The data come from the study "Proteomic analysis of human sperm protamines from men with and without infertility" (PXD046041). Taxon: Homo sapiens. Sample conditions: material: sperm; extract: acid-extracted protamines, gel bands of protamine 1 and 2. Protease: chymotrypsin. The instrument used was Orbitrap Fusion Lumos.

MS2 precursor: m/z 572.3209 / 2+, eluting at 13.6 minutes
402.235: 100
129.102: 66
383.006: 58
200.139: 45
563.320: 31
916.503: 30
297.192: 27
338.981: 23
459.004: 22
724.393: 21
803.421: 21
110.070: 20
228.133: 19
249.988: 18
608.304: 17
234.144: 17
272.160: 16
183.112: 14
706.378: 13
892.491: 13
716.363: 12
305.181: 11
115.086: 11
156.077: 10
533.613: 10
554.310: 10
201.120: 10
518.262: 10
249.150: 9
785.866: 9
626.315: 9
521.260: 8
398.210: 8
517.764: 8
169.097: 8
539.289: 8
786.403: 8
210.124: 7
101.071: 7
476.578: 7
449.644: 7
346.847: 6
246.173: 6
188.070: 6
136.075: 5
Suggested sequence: QVLSNTVPAKS (prob. 99%)
Modified residues: none
Molecular formula: C49H86N14O17
Calculated mass: 1142.6295 Da
Mass error: -2.0 ppm
Intensity explained: 50%
Cleavages seen: 5 of 10
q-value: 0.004
Protein match: Kappa-casein (CSN3, P02668)
Location: 98-108
Taxon: Bos taurus
Measured neutral mass: 1142.627 Da
Residues whose order the peaks leave open: Q1-V2, S4-V7, K10-S11
Labelled peaks:
mz,ion
101.071,a1
169.097,int(PA)
183.112,int(LS-H2O)
200.139,a2
201.120,int(LS)
210.124,b2-H2O
228.133,b2
234.144,y2
297.192,int(PAK)
305.181,y3
402.235,y4
563.320,p-H2O(2+)
626.315,b6-NH3
724.393,b7-H2O
786.403,y8-NH3
803.421,y8
892.491,b9-H2O
916.503,y9